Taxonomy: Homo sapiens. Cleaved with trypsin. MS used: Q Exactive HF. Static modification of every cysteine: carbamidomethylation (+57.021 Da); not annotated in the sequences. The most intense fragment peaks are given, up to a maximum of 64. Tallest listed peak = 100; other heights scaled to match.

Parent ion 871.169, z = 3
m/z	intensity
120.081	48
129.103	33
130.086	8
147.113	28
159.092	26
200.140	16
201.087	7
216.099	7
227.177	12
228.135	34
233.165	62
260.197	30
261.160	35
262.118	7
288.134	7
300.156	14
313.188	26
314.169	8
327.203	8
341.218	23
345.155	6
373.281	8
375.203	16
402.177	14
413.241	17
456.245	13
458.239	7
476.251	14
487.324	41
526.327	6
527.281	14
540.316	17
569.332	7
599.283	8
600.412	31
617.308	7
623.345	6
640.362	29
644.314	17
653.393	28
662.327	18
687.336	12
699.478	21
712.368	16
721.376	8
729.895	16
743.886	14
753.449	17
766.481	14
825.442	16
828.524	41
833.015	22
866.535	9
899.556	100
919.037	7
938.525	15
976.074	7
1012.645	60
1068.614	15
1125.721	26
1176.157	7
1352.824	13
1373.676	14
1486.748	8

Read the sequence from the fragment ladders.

Precursor neutral mass is 2610.485 Da (m/z 871.169, charge state 3+).

y ladder from the C-terminus, baseline water + proton = 19.018:
y1 147.113: +128.095 = K
y2 260.197: +113.084 = L/I
y3 373.281: +113.084 = L/I
y4 487.324: +114.043 = N
y5 600.412: +113.088 = L/I
y6 699.478: +99.066 = V
y7 828.524: +129.046 = E
y8 899.556: +71.032 = A
y9 1012.645: +113.089 = L/I
y10 1125.721: +113.076 = L/I
Final y -> MH+: 1485.77 = a gap that this step does not resolve

Beginning at a proton (1.007), read the b ions from the N-terminus:
b2 261.160: +260.153 = a gap consistent with F + L/I
b3 375.203: +114.043 = N
b4 476.251: +101.048 = T
b5 662.327: +186.076 = W
b? 1373.676: +711.349 = a gap that this step does not resolve
b? 1486.748: +113.072 = L/I

That gives <260.153>NTW<711.349>LLLAEVLNLLK; these steps do not settle the rest. Any L could be I.

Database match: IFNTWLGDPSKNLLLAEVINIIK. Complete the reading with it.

- IF: calculated 260.152, observed 260.153
- LGDPSKN: calculated 711.355, observed 711.349
Total: 2610.479 Da calculated, 2610.485 Da from the precursor.

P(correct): 99%
What each peak is: 147.113 = y1, 260.197 = y2, 373.281 = y3, 487.324 = y4, 600.412 = y5, 699.478 = y6, 828.524 = y7, 899.556 = y8, 1012.645 = y9, 1125.721 = y10, 1352.824 = y12, 833.015 = y15++, 919.037 = y17++, 1068.614 = y19++, 1176.157 = y21++, 261.160 = b2, 375.203 = b3, 476.251 = b4, 662.327 = b5, 1373.676 = b12, 687.336 = b12++, 1486.748 = b13, 743.886 = b13++, 129.103 = y1-H2O, 130.086 = y1-NH3, 458.239 = b4-H2O, 644.314 = b5-H2O, 233.165 = a2, 200.140 = int. NL-CO, 201.087 = int. AE, 216.099 = int. NT, 227.177 = int. LL, 228.135 = int. NL, 262.118 = int. FN, 288.134 = int. TW, 300.156 = int. AEV, 313.188 = int. PSK, 314.169 = int. LAE, 327.203 = int. VIN, 341.218 = int. NLL, 402.177 = int. NTW, 413.241 = int. LAEV, 456.245 = int. EVIN, 540.316 = int. PSKNL, 653.393 = int. PSKNLL, 120.081 = immonium F, 159.092 = immonium W